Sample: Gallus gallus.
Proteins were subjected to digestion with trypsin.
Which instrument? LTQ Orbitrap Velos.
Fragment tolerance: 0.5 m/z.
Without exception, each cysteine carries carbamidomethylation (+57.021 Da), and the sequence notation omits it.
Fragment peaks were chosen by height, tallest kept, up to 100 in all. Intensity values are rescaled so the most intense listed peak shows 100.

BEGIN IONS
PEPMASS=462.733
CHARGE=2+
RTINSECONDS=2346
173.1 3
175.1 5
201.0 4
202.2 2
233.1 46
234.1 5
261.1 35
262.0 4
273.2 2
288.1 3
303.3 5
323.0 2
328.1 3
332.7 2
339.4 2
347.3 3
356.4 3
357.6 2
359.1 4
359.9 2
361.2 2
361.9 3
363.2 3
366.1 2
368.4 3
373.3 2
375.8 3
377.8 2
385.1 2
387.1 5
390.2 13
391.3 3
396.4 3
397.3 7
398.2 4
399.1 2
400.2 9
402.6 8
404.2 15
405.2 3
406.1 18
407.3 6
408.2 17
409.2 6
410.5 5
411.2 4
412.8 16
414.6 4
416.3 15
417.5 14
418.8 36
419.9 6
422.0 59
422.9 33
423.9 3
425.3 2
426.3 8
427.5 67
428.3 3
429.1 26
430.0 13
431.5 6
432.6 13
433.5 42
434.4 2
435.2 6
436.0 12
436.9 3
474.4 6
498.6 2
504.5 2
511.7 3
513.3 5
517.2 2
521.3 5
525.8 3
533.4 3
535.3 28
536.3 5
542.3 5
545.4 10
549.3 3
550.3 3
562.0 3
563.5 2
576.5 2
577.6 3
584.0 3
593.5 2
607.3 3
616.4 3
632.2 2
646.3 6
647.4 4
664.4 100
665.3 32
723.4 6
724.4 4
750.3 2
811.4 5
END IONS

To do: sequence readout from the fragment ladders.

Precursor m/z 462.733 at 2+ works out to 923.451 Da neutral mass.

From the C-terminus, the y series, with water plus one proton (19.018) as its origin:
y1 175.1: +156.1 = R
y2 303.3: +128.2 = K/Q
y3 404.2: +100.9 = T
y4 535.3: +131.1 = M
y5 664.4: +129.1 = E
y6 811.4: +147.0 = F
Step from the last y ion to MH+: 113.1 = L/I

b series (read from the N-terminus; start 1.007, a proton):
b2 261.1: +260.1 = a mass that would fit E + M, or F + L/I, or L/I + M(+15.99), or P + Y
b3 390.2: +129.1 = E
b4 521.3: +131.1 = M
b6 750.3: +229.0 = a mass that would fit D + N, or K/Q + T
Mass difference, last b ion to MH+ minus H2O: 156.1 = R

LFEMTQR matches; calculated mass 923.453 Da. The steps do not tell L from I or K from Q, so the letters chosen there are not shown by the ladders.

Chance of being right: 98%
Peak labels: 175.1 [y1+] | 233.1 [a2+] | 261.1 [b2+] | 303.3 [y2+] | 390.2 [b3+] | 391.3 [b3+ 13C] | 404.2 [y3+] | 405.2 [y3+ 13C] | 406.1 [y6++] | 517.2 [y4-H2O+] | 521.3 [b4+] | 535.3 [y4+] | 536.3 [y4+ 13C] | 646.3 [y5-H2O+] | 664.4 [y5+] | 665.3 [y5+ 13C] | 750.3 [b6+] | 811.4 [y6+]